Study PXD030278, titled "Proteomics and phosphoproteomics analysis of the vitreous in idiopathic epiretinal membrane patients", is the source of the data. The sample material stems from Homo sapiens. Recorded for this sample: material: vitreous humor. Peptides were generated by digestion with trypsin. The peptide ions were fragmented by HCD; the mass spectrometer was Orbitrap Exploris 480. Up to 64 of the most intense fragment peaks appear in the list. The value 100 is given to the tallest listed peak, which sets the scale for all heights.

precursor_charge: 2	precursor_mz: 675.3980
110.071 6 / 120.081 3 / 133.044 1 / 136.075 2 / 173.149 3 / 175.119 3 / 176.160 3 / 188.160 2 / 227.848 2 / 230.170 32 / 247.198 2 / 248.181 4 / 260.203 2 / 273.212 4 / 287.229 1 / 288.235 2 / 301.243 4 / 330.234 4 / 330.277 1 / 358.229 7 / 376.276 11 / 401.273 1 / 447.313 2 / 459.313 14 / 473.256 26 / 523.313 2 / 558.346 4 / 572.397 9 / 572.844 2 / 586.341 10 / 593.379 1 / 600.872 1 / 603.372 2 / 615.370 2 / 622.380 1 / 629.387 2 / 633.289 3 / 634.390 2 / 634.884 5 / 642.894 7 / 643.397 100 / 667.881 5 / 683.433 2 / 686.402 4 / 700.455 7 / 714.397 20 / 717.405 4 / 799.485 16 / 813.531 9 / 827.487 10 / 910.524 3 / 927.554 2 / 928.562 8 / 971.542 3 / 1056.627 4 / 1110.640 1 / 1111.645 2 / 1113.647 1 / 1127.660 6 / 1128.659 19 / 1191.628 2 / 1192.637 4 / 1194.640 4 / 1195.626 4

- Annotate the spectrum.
  376.276 -> y1 +K(tmt), 523.313 -> y2 +M(ox), 358.229 -> b1 +(tmt)-Q, 473.256 -> b2 +D, 586.341 -> b3 +I, 714.397 -> b4 +Q, 827.487 -> b5 +I, 459.313 -> y2-CH4SO, 572.397 -> y3-CH4SO, 700.455 -> y4-CH4SO, 928.562 -> y6-CH4SO, 910.524 -> b6-CH4SO, 330.234 -> a1, 558.346 -> a3, 686.402 -> a4, 799.485 -> a5, 643.397 -> p-CH4SO^2, 230.170 -> whole tag

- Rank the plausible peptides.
  (tmt)-QDIQIM(ox)K(tmt) (confidence 99%)

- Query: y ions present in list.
  y1 and y2.

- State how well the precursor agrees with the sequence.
  That is an error of +1.8 ppm, since the calculated m/z is 675.3968.

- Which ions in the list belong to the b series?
  b1, b2, b3, b4 and b5.